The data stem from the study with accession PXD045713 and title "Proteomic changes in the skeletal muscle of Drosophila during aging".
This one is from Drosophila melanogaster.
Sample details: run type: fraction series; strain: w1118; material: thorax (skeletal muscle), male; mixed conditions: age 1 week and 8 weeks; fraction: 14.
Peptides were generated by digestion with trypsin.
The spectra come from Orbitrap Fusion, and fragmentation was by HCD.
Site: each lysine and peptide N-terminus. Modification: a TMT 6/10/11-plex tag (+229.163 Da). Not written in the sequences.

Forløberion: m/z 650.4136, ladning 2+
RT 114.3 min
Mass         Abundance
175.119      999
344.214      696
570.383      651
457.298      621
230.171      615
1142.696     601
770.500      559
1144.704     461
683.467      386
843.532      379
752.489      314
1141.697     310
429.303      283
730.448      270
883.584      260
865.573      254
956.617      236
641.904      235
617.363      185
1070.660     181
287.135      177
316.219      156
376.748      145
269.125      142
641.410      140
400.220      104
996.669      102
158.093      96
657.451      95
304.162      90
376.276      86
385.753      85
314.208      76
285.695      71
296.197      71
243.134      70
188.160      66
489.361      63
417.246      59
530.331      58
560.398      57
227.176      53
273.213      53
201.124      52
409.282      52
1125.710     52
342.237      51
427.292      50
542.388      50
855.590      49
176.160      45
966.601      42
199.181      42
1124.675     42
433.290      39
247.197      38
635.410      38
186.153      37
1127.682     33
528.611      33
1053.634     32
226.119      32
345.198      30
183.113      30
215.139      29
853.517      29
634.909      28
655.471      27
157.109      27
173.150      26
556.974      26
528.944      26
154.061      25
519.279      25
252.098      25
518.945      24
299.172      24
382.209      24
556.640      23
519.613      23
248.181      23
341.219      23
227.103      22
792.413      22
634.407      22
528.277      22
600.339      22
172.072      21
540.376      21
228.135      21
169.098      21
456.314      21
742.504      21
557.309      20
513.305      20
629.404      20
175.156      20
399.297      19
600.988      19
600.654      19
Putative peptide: NIIISLIER - near certain, 99%
PTMs: only the fixed ones
Monoisotopic mass: 1298.8125 Da
Error: +0.1 ppm
Cleavages seen: 8 of 8
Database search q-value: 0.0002
Neutral mass: 1298.813 Da
Peaks accounted for: {"y1": 175.119, "y2": 304.162, "y3": 417.246, "y4": 530.331, "y5": 617.363, "y6": 730.448, "y7": 843.532, "y8": 956.617, "b1": 344.214, "b2": 457.298, "b3": 570.383, "b4": 683.467, "b5": 770.500, "b6": 883.584, "b7": 996.669, "b8": 1125.710, "y1-18": 157.109, "y1-17": 158.093, "y2-17": 287.135, "y3-17": 400.220, "y4-17": 513.305, "y5-17": 600.339, "b5-18": 752.489, "b6-18": 865.573, "a1": 316.219, "a2": 429.303, "a3": 542.388, "a4": 655.471, "a5": 742.504, "a6": 855.590, "precursor-18^2": 641.410, "precursor-17^2": 641.904, "internal IS-18": 183.113, "internal II-28": 199.181, "internal IS": 201.124, "internal IE-28": 215.139, "internal II": 227.176, "internal IE": 243.134, "internal IIS-18": 296.197, "internal IIS": 314.208, "internal IIIS": 427.292, "intact tag": 230.171}